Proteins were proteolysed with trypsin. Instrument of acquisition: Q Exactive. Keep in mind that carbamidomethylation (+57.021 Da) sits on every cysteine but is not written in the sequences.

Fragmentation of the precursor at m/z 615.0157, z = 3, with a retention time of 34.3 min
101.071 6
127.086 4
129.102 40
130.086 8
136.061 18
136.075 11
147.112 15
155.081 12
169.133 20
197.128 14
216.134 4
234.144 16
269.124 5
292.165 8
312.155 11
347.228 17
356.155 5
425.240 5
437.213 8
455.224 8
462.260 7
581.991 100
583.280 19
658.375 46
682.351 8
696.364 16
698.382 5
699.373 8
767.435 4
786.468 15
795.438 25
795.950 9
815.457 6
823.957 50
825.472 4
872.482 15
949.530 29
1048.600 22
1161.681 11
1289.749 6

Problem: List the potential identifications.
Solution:
* VPGGGSVQIVYKPVDLSK, probability 99%

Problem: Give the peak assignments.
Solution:
mz,ion
101.071,Q immonium
127.086,internal PG-CO
129.102,y1-H2O
130.086,y1-NH3
136.075,Y immonium
147.112,y1
155.081,internal PG
169.133,a2
197.128,b2
216.134,y2-H2O
234.144,y2
269.124,internal PGGG
292.165,internal YK
312.155,internal PVD
347.228,y3
356.155,internal PGGGS
425.240,internal PVDL
437.213,b6-H2O
455.224,b6
581.991,y17+++
658.375,y6
682.351,b8
767.435,a9
786.468,y7
795.438,b9
823.957,y16++
872.482,y17++
949.530,y8
1048.600,y9
1161.681,y10
1289.749,y11